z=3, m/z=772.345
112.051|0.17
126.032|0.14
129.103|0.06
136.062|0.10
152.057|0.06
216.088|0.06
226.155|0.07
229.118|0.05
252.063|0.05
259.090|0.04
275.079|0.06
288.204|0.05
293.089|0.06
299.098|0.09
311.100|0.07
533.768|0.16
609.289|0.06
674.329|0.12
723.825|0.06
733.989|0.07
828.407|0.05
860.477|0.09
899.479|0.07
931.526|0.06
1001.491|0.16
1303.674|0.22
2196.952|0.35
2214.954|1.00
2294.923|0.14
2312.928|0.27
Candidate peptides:
- IDS(+79.97)NNSSVDPM(+15.99)QASLDEIRK [20%]
- IDSNNSS(+79.97)VDPM(+15.99)QASLDEIRK [20%]
- IDSNNS(+79.97)SVDPM(+15.99)QASLDEIRK [20%]
Localization is not certain.
Measured neutral mass: 2314.013 Da
Annotation, assuming the first:
- 860.477: y7
- 931.526: y8
- 1303.674: y11
- 229.118: b2
- 129.103: y1-H2O

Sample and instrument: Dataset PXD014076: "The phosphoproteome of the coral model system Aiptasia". Derived from Exaiptasia diaphana. Recorded for this sample: material: whole anemones; extract: TiO2 phosphopeptide enrichment after high pH fractionation. The proteins underwent trypsin digestion. Where isotope peaks gave a fragment's charge, it was converted to its singly charged m/z.